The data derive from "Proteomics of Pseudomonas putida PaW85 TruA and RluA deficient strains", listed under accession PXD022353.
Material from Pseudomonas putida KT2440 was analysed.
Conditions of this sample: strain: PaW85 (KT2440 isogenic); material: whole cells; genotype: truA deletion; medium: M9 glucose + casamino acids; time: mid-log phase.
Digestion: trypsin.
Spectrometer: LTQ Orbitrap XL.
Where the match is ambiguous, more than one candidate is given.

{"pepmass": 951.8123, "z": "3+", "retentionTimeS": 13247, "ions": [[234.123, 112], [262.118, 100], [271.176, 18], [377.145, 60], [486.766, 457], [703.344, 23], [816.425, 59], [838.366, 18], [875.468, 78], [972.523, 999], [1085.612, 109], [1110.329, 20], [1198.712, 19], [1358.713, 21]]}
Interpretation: NFDAGSFVDIKSDVC(cam)IIPPNSFALAR - probable
Modified residues: carbamidomethylation on C15 | Mass error: -0.6 ppm | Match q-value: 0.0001 | Observed mass: 2852.415 Da
Matched peaks:
y8+	875.468
y9+	972.523
y9++	486.766
y10+	1085.612
y12+	1358.713
b2+	262.118
b3+	377.145
b8+	838.366
a2+	234.123